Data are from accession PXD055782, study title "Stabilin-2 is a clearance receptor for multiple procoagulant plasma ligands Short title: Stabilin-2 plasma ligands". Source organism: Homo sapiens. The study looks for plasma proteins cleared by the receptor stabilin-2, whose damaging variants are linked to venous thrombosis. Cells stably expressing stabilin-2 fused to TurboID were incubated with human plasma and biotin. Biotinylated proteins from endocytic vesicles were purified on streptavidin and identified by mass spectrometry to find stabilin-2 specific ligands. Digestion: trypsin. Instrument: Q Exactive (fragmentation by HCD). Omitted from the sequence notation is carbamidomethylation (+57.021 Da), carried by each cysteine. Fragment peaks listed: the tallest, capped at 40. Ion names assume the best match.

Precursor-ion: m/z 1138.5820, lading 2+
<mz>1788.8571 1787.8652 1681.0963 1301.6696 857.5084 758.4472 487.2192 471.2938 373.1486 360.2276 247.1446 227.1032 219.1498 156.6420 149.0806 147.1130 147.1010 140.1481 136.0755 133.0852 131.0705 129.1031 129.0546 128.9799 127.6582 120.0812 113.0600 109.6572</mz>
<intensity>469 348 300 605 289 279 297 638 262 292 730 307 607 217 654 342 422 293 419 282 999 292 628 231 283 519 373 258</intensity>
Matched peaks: immonium F 120.0812, y1-H2O 129.1031, y1 147.1130, a2 219.1498, int EP 227.1032, b2 247.1446, b3 360.2276, y5 471.2938, int PELM(ox) 487.2192, y8 758.4472, y9 857.5084, y14 1301.6696, b17-NH3 1788.8571
Rank 1: FVLEPELM(ox)SGANDVSSLGPVAK (confidence 90%)
Mods: oxidation on M8
Monoisotopic mass: 2275.1406 Da
Matched intensity: 49%
Order not shown by the fragments: F1-V2, E4-M8, S9-D13, S15-L17, G18-A21